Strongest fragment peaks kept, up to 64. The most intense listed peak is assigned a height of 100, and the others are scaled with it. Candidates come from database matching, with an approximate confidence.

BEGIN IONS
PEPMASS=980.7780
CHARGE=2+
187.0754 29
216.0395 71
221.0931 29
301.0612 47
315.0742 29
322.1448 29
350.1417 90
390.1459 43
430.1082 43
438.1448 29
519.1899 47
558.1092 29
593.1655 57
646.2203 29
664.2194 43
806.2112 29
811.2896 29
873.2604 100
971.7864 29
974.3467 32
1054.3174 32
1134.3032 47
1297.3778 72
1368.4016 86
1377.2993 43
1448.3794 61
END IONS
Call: Y(+79.97)GEYAY(+79.97)Y(+79.97)EYEY(+79.97)K
Chance of being right: 0.40
Lower-ranked matches: YGEY(+79.97)AY(+79.97)Y(+79.97)EYEY(+79.97)K, 0.25; Y(+79.97)GEYAYY(+79.97)EY(+79.97)EY(+79.97)K, 0.15; YGEY(+79.97)AYY(+79.97)EY(+79.97)EY(+79.97)K, 0.15
Localization is not certain.
Observed mass: 1959.541 Da
Peaks accounted for for the leading candidate:
a1	216.0395
b2	301.0612
internal-AY(+79.97)	315.0742
y2	390.1459
b3	430.1082
y3	519.1899
internal-AY(+79.97)Y(+79.97)	558.1092
b4	593.1655
b5	664.2194
y5	811.2896
precursor-H2O(2+)	971.7864
y6	1054.3174
y7	1297.3778
y8	1368.4016

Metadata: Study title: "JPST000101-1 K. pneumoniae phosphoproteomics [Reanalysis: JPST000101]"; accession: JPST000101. Organism(s): Klebsiella pneumoniae. Sample details: extract: phosphopeptide enrichment. Protein cleavage by trypsin. The peptides were measured on TripleTOF 5600.